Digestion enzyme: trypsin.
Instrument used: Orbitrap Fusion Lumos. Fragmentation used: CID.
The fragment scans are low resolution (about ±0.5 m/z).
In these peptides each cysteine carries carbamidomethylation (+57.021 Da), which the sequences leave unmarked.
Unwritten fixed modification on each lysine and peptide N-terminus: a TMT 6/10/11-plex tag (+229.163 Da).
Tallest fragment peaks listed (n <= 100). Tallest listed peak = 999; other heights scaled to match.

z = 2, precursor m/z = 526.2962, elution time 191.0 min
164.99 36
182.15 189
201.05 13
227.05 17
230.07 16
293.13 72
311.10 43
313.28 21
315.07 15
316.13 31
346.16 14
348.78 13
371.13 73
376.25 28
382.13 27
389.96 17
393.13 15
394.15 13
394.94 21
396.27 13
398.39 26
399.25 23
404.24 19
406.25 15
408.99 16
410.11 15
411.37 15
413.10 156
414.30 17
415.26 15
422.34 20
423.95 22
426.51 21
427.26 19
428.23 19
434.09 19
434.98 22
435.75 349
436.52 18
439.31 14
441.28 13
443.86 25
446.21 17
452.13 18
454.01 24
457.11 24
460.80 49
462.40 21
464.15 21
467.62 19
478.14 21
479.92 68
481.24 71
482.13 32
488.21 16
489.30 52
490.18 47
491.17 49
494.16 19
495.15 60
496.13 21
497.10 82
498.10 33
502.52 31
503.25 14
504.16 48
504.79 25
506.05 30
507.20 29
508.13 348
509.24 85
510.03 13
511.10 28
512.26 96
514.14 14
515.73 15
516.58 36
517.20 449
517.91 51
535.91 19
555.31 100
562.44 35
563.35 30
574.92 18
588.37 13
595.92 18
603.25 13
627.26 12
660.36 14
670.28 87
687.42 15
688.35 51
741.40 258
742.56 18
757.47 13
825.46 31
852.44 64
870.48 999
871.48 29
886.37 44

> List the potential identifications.
LLVDAEY (prob. 95%)

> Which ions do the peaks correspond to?
182.15 y1
293.13 y2-18
311.10 y2
382.13 y3
497.10 y4
498.10 y4+i
517.20 p-18(2+)
555.31 b3
670.28 b4
741.40 b5
742.56 b5+i
852.44 b6-18
870.48 b6
871.48 b6+i